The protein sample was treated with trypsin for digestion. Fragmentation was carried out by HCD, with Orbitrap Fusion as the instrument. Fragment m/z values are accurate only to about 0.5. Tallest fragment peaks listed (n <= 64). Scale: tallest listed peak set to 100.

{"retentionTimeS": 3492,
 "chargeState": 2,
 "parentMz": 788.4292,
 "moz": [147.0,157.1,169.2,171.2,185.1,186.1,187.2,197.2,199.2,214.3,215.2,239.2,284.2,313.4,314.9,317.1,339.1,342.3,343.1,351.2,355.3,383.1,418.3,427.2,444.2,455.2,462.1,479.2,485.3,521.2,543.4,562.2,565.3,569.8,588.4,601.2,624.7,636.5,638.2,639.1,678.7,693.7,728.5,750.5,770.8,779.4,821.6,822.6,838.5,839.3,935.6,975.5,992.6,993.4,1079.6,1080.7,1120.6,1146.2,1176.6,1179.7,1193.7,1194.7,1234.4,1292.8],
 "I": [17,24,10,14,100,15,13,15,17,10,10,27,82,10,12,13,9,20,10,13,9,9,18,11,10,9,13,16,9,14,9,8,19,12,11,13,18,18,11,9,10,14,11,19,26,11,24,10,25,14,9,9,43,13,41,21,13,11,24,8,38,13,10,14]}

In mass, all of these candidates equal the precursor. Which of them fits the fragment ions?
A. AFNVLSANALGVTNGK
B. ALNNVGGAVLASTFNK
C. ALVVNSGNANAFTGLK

The answer is C. The number of matched b and y ions is 1 for A, 3 for B and 15 for C.

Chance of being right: 99%
Fragment annotation: 147.0 -> y1; 157.1 -> a2; 185.1 -> b2; 284.2 -> b3; 317.1 -> y3; 355.3 -> a4; 383.1 -> b4; 418.3 -> y4; 479.2 -> b5-H2O; 565.3 -> y5; 636.5 -> y6; 750.5 -> y7; 779.4 -> precursor-H2O^2+; 821.6 -> y8; 822.6 -> y8 iso1; 935.6 -> y9; 975.5 -> y10-NH3; 992.6 -> y10; 993.4 -> y10 iso1; 1079.6 -> y11; 1080.7 -> y11 iso1; 1176.6 -> y12-NH3; 1193.7 -> y12; 1194.7 -> y12 iso1; 1292.8 -> y13